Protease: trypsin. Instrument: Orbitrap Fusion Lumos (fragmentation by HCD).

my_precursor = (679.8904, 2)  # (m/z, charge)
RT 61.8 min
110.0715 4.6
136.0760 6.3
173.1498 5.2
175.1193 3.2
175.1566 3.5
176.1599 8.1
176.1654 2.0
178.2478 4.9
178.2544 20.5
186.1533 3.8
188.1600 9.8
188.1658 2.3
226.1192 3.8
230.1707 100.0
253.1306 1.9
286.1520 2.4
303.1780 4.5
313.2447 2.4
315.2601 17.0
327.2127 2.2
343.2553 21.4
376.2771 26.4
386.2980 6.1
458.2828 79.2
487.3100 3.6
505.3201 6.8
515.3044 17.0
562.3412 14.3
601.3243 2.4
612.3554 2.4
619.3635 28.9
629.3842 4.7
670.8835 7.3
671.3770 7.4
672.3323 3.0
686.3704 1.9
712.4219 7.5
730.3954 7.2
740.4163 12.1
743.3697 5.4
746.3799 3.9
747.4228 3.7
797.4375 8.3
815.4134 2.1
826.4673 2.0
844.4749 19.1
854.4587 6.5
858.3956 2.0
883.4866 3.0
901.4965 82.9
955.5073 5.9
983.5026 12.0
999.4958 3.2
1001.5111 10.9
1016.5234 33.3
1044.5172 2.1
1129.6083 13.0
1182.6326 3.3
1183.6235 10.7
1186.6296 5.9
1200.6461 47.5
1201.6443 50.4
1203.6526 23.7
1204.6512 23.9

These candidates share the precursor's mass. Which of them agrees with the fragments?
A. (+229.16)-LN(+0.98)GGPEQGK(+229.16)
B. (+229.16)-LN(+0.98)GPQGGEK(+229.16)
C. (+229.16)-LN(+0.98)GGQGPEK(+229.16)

(+229.16)-LN(+0.98)GPQGGEK(+229.16), candidate B.

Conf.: 0.99
Marked peaks:
ion	m/z
int. PQ	226.12
tag ion	230.17
a1	315.26
b1	343.26
y1	376.28
b2	458.28
a3	487.31
y2	505.32
b3	515.30
y3	562.34
b4	612.36
y4	619.36
parent-H2O 2+	670.88
parent-NH3 2+	671.38
a5	712.42
y5-NH3	730.40
b5	740.42
y5	747.42
b6	797.44
y6-H2O	826.47
y6	844.47
b7	854.46
y7-H2O	883.49
y7	901.50
a8	955.51
b8	983.50
y8-NH3	999.50
y8	1016.52